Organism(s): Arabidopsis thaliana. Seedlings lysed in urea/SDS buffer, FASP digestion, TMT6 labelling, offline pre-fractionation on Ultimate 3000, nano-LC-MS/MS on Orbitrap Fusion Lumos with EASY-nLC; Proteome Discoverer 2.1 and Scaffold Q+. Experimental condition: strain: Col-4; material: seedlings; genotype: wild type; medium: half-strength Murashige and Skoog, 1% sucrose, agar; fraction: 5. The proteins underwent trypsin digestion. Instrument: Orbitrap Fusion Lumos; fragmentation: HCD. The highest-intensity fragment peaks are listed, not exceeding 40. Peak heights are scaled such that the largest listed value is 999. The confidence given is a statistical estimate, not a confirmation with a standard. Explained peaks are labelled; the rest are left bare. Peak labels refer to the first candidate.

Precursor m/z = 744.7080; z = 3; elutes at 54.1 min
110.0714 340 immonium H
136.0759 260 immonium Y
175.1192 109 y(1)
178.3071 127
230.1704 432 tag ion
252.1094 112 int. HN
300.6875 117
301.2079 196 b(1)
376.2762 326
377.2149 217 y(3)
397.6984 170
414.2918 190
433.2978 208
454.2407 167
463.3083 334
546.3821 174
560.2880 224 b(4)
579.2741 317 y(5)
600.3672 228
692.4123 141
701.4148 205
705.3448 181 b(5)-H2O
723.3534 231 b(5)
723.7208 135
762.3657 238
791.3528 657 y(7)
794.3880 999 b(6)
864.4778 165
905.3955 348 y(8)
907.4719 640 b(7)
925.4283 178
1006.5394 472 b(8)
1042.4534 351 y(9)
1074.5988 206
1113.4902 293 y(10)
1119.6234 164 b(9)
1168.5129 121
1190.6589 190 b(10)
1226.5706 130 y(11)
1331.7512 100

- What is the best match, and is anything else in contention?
  (tmt)-ASGDYAIVIAHNPDSDTTR [0.99]

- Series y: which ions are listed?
  y1, y3, y5, y7, y8, y9, y10 and y11.

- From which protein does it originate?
  Large ribosomal subunit protein uL2z (RPL8A, P46286), residues 129 to 147.

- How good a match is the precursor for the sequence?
  From the calculated m/z, 744.7080, an error of 0.0 ppm follows.